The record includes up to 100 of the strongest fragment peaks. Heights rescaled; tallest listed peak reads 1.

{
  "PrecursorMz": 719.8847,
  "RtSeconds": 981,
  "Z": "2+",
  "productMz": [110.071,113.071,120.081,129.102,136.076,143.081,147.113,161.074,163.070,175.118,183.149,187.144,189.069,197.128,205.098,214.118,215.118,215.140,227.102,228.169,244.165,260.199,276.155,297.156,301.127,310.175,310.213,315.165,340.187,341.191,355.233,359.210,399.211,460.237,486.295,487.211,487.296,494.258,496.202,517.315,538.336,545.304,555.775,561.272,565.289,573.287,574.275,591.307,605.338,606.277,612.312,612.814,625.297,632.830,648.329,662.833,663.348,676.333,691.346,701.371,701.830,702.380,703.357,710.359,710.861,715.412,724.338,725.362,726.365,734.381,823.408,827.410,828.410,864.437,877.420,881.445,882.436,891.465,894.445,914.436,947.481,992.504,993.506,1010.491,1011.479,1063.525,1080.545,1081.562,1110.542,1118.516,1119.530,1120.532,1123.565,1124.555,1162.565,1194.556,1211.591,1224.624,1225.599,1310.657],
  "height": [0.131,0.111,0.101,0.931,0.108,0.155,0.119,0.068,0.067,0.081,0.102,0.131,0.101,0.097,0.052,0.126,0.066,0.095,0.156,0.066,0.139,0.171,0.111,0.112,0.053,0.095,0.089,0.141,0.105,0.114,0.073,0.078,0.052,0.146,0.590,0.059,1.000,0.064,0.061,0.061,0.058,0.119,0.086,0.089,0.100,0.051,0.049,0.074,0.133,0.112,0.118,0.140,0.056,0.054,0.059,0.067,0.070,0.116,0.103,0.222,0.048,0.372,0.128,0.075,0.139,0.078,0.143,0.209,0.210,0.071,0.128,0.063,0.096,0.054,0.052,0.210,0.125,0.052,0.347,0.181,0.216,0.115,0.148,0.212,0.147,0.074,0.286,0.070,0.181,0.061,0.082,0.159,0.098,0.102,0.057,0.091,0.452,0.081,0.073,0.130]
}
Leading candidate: KVMSVAVYNHYK, probability 99%
Molecular formula: C66H103N17O17S; Monoisotopic mass: 1437.7439 Da; Precursor mass error: +7.6 ppm; Explained intensity: 30%; Precursor neutral mass: 1437.755 Da; Stretches of unproven order: none
Annotation:
| m/z | ion |
|---|---|
| 110.071 | immonium H |
| 129.102 | y1-H2O+ |
| 136.076 | immonium Y |
| 147.113 | y1+ |
| 228.169 | b2+ |
| 310.175 | y2+ |
| 359.210 | b3+ |
| 517.315 | a5+ |
| 545.304 | b5+ |
| 561.272 | y4+ |
| 565.289 | b10++ |
| 710.861 | p-H2O++ |
| 715.412 | b7+ |
| 724.338 | y5+ |
| 823.408 | y6+ |
| 877.420 | y7-NH3+ |
| 894.445 | y7+ |
| 992.504 | b9+ |
| 993.506 | y8+ |
| 1063.525 | y9-NH3+ |
| 1080.545 | y9+ |
| 1194.556 | y10-NH3+ |
| 1211.591 | y10+ |
| 1310.657 | y11+ |

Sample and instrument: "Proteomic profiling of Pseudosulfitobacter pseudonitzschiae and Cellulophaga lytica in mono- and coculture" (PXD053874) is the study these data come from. Species listed for the study: Cellulophaga lytica and Pseudosulfitobacter pseudonitzschiae. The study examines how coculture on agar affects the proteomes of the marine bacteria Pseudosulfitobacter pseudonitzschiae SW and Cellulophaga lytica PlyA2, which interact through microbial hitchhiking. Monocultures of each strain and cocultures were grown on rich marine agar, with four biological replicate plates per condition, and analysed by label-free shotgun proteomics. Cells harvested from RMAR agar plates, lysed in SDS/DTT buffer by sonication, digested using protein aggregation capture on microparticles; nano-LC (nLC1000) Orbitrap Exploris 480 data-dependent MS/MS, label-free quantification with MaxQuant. Sample details: material: cells from agar colonies; medium: RMAR agar (1.2% agar). Digestion of the proteins employed trypsin. The measurements used Orbitrap Exploris 480 as the mass spectrometer and HCD for fragmentation.